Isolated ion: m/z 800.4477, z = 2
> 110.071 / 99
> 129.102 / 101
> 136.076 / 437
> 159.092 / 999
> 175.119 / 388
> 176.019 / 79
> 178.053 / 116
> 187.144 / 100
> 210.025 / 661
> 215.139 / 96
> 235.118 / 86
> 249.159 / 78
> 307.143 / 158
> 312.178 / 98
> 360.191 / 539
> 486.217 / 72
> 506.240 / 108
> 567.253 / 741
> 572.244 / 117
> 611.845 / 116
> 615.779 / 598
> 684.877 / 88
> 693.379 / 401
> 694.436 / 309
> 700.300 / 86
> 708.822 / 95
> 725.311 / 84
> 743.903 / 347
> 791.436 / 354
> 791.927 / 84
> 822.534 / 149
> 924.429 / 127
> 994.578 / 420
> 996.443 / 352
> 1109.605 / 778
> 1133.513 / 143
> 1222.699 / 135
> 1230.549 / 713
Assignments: 1109.605 [y10], 360.191 [b3-H2O], 136.076 [Y immonium], 994.578 [y9], 693.379 [y12^2], 175.119 [y1], 791.436 [precursor-H2O^2], 743.903 [y13^2], 694.436 [y6], 822.534 [y7], 1222.699 [y11], 611.845 [y11^2], 187.144 [a2], 110.071 [H immonium], 312.178 [y2], 215.139 [b2], 791.927 [precursor-NH3^2]
Leading candidate: ITYIDGDKGVLLHR, probability 99%
Mods: none; Elemental formula: C72H118N20O21; Theoretical neutral mass: 1598.8780 Da; Bond coverage: 9 of 13; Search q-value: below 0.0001; Measured neutral mass: 1598.881 Da

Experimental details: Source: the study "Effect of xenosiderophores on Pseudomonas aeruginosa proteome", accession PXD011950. Taxonomy: Pseudomonas aeruginosa PAO1. Sample conditions: strain: PAO1; material: cell lysate; medium: iron-starvation medium. Peptides were generated by digestion with trypsin. Instrument used: Q Exactive.